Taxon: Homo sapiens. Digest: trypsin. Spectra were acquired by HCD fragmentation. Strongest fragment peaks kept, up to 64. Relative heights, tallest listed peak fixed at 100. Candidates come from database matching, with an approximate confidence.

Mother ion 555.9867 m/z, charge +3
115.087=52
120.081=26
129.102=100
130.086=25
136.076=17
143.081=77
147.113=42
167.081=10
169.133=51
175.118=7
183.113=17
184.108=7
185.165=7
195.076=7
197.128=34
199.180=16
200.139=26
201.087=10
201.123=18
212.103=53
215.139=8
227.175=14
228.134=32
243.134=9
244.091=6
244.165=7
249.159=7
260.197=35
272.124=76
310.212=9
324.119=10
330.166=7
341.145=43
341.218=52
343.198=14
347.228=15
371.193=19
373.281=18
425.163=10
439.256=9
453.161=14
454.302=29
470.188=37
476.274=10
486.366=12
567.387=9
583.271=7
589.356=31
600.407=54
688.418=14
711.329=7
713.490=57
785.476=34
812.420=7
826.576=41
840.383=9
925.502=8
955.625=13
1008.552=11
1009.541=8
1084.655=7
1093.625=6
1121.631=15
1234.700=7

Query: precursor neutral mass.
Computed: 1664.938 Da. Method: (m/z − 1.00728) × 3.

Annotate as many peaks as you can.
147.113 → y1+ +K
260.197 → y2+ +L
373.281 → y3+ +L
486.366 → y4+ +L
600.407 → y5+ +N
713.490 → y6+ +I
826.576 → y7+ +L
955.625 → y8+ +E
1084.655 → y9+ +E
143.081 → b2+ +AA
272.124 → b3+ +E
371.193 → b4+ +V
711.329 → b7+ +PNE
129.102 → y1-H2O+
130.086 → y1-NH3+
115.087 → a2+
343.198 → a4+
341.145 → int. PNE
341.218 → int. LIN
454.302 → int. LINL
470.188 → int. PNEE
583.271 → int. PNEEL

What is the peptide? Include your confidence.
AAEVPNEELINLLLK (99%)

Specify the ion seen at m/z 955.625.
The identity of the m/z 955.625 peak is y8+: the last 8 residues (ELINLLLK), charge 1+.

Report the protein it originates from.
Intermembrane lipid transfer protein VPS13C (VPS13C, Q709C8), residues 900 to 914.

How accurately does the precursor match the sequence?
From the calculated m/z, 555.9856, an error of +2.0 ppm follows.

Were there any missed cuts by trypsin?
No site was missed.